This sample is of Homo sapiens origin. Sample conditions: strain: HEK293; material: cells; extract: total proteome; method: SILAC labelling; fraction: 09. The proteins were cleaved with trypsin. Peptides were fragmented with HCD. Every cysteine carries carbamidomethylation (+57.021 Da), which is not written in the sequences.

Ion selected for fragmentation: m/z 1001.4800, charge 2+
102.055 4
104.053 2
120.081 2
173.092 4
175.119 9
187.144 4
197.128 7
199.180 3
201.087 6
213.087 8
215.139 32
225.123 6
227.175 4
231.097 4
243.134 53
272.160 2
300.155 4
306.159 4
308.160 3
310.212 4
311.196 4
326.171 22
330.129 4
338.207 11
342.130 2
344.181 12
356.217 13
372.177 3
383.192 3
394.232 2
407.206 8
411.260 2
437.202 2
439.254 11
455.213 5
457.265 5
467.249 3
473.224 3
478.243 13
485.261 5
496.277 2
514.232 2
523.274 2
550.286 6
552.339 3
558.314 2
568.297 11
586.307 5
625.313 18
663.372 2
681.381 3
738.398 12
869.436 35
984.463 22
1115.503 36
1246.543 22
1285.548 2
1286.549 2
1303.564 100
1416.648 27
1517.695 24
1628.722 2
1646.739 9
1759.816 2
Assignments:
175.119 y1
306.159 y2
407.206 y3
478.243 y4
625.313 y5
738.398 y6
869.436 y7
984.463 y8
1115.503 y9
1246.543 y10
1303.564 y11
1416.648 y12
1517.695 y13
1646.739 y14
1759.816 y15
243.134 b2
356.217 b3
485.261 b4
586.307 b5
1285.548 y11-H2O
1286.549 y11-NH3
1628.722 y14-H2O
225.123 b2-H2O
338.207 b3-H2O
467.249 b4-H2O
568.297 b5-H2O
681.381 b6-H2O
102.055 a1
215.139 a2
457.265 a4
558.314 a5
173.092 int(AT)
199.180 int(LL-CO)
213.087 int(ET-H2O)
227.175 int(LL)
231.097 int(ET)
272.160 int(TLG)
326.171 int(LET-H2O)
344.181 int(LET)
104.053 imm M
120.081 imm F
Candidate: ELLETLGMMDMLFATMR
Conf.: 99%
Modified residues: none
Molecular formula: C86H144N20O26S4
Theoretical neutral mass: 2000.9443 Da
Precursor error: +0.5 ppm
Explained intensity: 87%
Species: Homo sapiens